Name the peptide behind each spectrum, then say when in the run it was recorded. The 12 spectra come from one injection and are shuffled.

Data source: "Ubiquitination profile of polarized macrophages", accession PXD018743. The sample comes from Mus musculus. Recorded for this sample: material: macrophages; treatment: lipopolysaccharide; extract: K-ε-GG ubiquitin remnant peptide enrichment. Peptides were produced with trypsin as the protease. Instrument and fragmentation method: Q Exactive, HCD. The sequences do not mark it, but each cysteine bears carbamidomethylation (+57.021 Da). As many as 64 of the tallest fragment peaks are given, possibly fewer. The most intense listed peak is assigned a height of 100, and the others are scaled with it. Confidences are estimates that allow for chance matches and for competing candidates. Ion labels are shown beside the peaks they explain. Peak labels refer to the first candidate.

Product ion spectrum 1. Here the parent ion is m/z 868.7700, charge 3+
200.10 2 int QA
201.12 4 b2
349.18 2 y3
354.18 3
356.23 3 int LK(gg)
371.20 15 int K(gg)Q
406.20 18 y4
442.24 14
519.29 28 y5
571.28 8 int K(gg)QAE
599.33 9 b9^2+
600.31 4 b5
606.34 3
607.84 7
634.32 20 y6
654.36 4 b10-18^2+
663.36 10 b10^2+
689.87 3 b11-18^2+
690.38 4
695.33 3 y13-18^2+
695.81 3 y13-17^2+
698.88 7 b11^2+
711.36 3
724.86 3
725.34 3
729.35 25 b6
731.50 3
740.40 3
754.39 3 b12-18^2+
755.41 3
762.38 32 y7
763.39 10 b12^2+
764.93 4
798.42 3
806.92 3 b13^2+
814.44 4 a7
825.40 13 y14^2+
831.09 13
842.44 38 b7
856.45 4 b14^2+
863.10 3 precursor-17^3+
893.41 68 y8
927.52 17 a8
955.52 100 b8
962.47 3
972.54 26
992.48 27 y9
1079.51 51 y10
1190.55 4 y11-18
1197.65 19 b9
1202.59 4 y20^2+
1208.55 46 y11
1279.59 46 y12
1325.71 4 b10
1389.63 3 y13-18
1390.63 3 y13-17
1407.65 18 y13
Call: TVNREELLK(gg)QAESVMQDLGSSR - confident, 99%
Retention time: 75.8 min

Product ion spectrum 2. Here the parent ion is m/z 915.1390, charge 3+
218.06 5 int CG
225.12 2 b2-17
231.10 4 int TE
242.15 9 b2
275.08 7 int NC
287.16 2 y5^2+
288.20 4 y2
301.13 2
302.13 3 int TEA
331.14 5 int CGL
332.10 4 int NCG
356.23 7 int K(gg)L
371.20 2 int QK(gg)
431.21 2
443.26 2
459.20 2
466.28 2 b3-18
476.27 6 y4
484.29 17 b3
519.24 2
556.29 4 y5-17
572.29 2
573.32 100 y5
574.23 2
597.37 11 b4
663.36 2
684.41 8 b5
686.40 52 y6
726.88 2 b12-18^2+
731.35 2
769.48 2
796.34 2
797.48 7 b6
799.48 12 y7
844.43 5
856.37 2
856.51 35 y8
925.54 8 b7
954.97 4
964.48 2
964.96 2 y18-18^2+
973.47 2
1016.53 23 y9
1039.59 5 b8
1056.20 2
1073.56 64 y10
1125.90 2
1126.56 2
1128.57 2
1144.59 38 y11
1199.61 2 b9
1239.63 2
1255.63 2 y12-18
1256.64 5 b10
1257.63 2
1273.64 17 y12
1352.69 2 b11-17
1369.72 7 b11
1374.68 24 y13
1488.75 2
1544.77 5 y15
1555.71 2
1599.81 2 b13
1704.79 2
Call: IQK(gg)LSLQNCGLTEAGCGILPGMLR - confident, 99%
Retention time: 71.0 min

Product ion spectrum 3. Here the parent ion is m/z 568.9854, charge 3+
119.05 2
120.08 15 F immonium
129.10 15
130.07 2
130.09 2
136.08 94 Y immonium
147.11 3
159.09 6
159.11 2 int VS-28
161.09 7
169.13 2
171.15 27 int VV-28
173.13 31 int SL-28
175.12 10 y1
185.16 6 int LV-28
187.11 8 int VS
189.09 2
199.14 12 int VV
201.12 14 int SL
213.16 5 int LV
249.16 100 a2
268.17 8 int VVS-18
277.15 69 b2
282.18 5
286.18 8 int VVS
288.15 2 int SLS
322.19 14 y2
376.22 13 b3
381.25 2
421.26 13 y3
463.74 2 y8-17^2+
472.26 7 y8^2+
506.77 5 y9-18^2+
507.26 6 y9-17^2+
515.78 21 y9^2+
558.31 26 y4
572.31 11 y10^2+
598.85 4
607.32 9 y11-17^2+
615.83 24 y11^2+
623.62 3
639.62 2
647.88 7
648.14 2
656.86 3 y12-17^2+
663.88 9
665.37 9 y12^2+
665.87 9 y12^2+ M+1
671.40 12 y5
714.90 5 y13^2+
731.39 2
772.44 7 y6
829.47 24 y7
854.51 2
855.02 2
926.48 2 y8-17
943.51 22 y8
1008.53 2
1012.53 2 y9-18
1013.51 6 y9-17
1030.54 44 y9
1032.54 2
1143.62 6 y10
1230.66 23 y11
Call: YLVVSLSNGTIHVFR - confident, 99%
Retention time: 68.5 min

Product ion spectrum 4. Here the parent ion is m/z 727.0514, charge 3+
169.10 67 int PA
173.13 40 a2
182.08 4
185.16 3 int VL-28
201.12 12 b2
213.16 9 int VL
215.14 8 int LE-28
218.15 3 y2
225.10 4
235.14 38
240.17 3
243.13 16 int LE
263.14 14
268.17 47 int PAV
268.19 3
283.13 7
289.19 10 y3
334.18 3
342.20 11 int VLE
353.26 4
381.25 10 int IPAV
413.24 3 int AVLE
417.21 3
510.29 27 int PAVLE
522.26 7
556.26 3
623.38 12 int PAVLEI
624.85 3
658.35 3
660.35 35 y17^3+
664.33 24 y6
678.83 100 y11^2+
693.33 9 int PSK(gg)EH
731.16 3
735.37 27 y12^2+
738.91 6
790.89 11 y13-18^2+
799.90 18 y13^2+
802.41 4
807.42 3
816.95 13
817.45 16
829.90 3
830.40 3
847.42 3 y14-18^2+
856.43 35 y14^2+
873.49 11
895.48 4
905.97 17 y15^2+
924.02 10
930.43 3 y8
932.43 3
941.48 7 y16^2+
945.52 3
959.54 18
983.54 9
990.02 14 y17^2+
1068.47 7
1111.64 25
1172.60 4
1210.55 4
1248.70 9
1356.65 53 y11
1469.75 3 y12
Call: SIPAVLEIPSK(gg)EHPYDAAK - confident, 99%
Retention time: 53.9 min

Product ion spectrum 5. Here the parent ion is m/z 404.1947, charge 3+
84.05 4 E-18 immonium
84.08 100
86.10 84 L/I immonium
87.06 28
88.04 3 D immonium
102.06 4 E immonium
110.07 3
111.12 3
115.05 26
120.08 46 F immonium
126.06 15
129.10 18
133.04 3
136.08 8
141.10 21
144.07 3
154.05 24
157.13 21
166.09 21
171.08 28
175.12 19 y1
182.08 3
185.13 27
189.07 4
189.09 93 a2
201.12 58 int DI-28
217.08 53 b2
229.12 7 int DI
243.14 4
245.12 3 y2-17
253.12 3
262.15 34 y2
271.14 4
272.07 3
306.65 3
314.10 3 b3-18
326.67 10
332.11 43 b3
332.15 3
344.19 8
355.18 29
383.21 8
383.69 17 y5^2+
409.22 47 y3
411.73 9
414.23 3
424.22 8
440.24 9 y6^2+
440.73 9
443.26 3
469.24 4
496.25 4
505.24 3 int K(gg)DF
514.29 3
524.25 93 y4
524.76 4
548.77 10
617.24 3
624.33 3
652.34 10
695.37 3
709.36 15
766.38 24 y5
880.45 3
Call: SEDIK(gg)DFSR - confident, 99%
Retention time: 35.4 min

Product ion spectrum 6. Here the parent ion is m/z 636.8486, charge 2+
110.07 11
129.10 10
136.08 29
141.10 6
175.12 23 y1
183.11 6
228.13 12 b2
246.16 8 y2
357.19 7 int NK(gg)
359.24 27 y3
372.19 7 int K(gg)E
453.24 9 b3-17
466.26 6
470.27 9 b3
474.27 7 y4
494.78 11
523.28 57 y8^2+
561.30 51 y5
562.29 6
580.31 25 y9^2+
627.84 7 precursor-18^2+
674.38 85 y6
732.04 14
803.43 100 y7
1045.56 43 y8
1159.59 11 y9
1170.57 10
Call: INK(gg)ELSDLAR - confident, 99%
Retention time: 40.1 min

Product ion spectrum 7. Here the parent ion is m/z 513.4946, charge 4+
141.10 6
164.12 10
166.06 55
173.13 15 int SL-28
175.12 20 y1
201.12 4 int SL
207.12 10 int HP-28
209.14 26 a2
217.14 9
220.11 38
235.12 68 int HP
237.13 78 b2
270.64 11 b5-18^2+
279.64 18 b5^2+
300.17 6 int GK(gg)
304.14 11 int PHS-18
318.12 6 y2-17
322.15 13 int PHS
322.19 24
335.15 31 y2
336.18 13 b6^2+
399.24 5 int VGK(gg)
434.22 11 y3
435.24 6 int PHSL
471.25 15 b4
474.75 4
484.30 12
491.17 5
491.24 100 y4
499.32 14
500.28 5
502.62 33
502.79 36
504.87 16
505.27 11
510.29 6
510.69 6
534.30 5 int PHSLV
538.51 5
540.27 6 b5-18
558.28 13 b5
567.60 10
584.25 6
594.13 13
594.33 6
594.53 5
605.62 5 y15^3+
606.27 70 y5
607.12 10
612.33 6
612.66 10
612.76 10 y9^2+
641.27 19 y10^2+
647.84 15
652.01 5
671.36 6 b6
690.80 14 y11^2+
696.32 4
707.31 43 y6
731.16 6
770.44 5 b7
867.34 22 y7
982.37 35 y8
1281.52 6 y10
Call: VHPHSLVGK(gg)DCTDGVCR - confident, 99%
Retention time: 27.6 min

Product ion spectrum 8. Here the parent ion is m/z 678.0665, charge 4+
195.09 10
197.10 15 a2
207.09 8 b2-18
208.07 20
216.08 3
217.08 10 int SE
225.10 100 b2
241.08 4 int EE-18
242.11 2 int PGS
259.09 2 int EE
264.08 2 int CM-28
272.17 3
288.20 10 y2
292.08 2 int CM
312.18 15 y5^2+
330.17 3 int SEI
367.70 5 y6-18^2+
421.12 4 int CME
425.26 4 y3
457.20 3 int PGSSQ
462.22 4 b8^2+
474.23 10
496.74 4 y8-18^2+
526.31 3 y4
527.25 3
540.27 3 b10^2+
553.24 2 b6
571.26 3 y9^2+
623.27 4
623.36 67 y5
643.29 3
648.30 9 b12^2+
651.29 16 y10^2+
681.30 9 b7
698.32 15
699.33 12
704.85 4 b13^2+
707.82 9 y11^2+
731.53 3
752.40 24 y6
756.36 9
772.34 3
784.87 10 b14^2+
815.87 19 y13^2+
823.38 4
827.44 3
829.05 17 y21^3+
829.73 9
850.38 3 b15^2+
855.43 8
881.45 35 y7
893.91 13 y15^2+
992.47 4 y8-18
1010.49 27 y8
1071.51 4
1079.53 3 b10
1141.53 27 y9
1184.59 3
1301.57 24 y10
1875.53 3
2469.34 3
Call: SHPGSSQK(gg)GVSEICMEEEPTHLR - confident, 99%
Retention time: 39.3 min

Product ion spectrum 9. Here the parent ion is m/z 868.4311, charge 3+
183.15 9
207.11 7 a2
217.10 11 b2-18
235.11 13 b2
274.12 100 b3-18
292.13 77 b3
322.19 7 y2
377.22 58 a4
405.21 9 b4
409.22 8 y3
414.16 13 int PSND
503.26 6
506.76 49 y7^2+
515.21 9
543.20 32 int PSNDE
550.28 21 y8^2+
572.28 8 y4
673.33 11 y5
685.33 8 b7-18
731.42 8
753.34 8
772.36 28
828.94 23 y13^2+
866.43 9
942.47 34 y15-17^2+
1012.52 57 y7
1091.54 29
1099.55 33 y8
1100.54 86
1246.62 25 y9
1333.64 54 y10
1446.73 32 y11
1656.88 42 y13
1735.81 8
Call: FSGLPSNDEPILSFSPK(gg)TYSFR - confident, 99%
Retention time: 73.5 min

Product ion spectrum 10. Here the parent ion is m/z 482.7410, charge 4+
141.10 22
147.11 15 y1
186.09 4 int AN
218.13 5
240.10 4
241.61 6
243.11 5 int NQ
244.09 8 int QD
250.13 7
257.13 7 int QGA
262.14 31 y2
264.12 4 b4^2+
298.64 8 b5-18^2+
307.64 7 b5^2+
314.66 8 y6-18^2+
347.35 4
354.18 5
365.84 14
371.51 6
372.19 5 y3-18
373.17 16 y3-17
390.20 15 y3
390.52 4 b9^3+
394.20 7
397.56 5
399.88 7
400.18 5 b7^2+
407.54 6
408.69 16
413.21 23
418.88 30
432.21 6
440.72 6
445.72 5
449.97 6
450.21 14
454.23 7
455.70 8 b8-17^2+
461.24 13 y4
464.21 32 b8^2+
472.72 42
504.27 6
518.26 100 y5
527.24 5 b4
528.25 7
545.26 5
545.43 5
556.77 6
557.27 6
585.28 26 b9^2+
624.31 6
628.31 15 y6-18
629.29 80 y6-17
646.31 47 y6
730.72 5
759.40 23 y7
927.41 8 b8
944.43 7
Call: KNM(ox)HSANQK(gg)IQGAQDK - confident, 99%
Retention time: 16.2 min

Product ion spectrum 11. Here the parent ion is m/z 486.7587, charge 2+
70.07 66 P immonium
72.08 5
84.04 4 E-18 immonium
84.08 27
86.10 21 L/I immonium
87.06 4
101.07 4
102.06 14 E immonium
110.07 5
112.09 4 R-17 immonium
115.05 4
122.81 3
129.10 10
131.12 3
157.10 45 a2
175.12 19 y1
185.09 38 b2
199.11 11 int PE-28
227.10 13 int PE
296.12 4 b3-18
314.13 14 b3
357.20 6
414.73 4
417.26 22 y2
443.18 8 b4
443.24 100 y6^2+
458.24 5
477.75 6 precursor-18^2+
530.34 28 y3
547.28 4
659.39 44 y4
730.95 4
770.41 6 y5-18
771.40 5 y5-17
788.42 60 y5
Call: SPEEIK(gg)R - confident, 99%
Retention time: 19.1 min

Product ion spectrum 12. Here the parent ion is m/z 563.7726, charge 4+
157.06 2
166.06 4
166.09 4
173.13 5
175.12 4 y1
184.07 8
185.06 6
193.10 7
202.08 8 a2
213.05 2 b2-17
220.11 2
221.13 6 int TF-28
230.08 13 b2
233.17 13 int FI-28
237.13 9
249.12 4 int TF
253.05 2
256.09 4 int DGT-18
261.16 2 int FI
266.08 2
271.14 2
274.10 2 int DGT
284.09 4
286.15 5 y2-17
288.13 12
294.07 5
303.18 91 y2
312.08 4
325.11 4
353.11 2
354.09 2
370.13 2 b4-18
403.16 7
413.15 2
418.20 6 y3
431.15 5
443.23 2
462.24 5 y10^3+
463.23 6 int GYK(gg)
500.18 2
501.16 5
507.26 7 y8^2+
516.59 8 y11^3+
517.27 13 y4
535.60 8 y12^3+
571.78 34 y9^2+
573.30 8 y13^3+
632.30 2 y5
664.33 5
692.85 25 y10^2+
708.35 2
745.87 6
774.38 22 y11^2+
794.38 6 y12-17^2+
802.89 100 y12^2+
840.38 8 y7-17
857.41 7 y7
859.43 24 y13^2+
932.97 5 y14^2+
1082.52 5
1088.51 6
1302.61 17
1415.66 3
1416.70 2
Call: NDGTFIGYK(gg)ERPQDVDQR - confident, 99%
Retention time: 40.5 min